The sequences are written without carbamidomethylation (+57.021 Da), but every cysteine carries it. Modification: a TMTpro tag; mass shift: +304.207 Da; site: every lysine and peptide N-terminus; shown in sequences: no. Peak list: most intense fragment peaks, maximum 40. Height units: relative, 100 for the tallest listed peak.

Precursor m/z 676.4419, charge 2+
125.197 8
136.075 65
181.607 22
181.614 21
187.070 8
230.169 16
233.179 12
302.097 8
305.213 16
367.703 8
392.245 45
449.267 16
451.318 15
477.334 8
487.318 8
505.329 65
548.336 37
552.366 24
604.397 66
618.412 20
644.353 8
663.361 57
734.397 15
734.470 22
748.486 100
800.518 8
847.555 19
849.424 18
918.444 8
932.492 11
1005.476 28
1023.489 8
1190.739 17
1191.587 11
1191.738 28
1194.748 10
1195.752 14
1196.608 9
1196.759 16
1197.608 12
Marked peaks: {"y4+": 748.486, "b3+": 604.397, "b2+": 505.329, "b1+": 392.245, "y2+": 552.366, "y5+": 847.555, "tag ion": 305.213, "y1+": 451.318, "a2+": 477.334, "b2-H2O+": 487.318, "b5+": 800.518}
Best match: SIVPVTK
P(correct): 0.90
Mods: only the fixed ones | Calculated monoisotopic mass: 1350.8732 Da | Intensity explained: 41% | Bond coverage: 5 of 6 | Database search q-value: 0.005 | Protein match: Krev interaction trapped protein 1 (KRIT1, O00522) | Observed mass: 1350.869 Da | Order not fixed by the main ion series: P4-V5

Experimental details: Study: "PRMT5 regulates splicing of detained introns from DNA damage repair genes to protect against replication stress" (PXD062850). The sample under study is from Homo sapiens. Sample details: material: Merkel cell carcinoma cells. The protease here was trypsin. How were the spectra acquired? On Orbitrap Eclipse, using HCD.